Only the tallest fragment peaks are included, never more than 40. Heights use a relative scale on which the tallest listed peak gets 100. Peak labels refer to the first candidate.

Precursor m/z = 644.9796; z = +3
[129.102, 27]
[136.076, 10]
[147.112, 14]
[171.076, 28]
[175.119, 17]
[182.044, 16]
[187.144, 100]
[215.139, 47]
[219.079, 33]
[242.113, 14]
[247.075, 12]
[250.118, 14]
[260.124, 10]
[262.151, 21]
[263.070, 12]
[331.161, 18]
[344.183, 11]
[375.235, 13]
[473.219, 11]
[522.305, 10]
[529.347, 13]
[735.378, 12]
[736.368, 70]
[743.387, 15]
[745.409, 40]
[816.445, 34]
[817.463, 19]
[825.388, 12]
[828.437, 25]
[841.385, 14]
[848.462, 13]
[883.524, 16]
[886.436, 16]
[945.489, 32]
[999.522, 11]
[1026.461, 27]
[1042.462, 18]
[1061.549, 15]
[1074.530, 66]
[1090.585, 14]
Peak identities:
ion	m/z
y1	175.119
y8	886.436
y9	999.522
y14^2+	736.368
b3	260.124
b4	331.161
b2-18	171.076
b3-18	242.113
Peptide matches:
1) STAAMPGGNFIESSHLTGR (90%)
Modifications: none | Elemental formula: C81H129N25O28S | Calculated mass: 1931.9160 Da | Precursor error: +0.5 ppm | Share of listed intensity explained: 20% | From protein: Mannonate dehydratase (uxuA, A0A3E4IM21) | Residues: 308-326 | Protein's organism: Bacteroides intestinalis | Residues the ladder does not order: S1-A3, P6-F10, E12-G18
Looks chimeric with: TLEEAGAEVELK [z=2] - y1 147.112, b2 215.139, b3 344.183, y7 745.409, y8 816.445, y9 945.489, y10 1074.530

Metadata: Proteins were subjected to digestion with trypsin. Measured on Orbitrap Exploris 480 (HCD).